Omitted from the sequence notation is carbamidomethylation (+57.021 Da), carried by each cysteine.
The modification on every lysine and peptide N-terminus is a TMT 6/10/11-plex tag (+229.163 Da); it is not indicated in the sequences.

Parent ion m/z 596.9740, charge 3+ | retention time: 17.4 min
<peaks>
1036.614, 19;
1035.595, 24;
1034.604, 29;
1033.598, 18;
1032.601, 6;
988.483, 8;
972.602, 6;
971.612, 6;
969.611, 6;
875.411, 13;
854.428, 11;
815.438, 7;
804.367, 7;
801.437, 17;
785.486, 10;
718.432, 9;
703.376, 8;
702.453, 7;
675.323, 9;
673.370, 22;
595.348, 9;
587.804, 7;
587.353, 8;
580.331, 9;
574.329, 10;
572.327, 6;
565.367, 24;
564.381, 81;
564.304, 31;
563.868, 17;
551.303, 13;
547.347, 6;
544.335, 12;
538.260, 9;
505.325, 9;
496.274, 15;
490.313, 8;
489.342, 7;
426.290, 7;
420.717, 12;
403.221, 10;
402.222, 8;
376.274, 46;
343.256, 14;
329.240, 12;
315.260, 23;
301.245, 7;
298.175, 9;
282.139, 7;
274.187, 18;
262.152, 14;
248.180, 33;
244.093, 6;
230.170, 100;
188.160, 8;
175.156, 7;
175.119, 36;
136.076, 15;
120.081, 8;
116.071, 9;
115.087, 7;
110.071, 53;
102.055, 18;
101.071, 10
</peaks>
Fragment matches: y1 +R (175.12), y2 +S (262.15), y4 +FE (538.26), y5 +H (675.32), y6 +E (804.37), y7 +A (875.41), y8 +L (988.48), b1 +V (329.24), b3 +SQ (544.34), b4 +E (673.37), b5 +Q (801.44), a1 (301.25), Q immonium (101.07), E immonium (102.06), H immonium (110.07), F immonium (120.08), whole tag (230.17)
First choice: VSQEQLAEHFESR [almost certain, 99%]
Modified residues: only the fixed ones; Mass error: -0.2 ppm; Matched intensity: 35%; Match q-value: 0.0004; Protein match: 1-phosphatidylinositol 4,5-bisphosphate phosphodiesterase gamma (PLCG1, A0A8V0ZHR0); Protein positions: 1250-1262; Species: Gallus gallus; Observed mass: 1787.900 Da

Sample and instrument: The sample is from Gallus gallus. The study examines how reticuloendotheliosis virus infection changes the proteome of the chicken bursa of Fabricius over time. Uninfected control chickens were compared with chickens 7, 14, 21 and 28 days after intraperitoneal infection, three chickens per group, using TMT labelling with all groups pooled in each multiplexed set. Sample conditions: strain: specific-pathogen-free chicken; material: bursa of Fabricius; fraction: 5. The sample was digested using trypsin. Recorded with HCD fragmentation (instrument: Q Exactive Plus).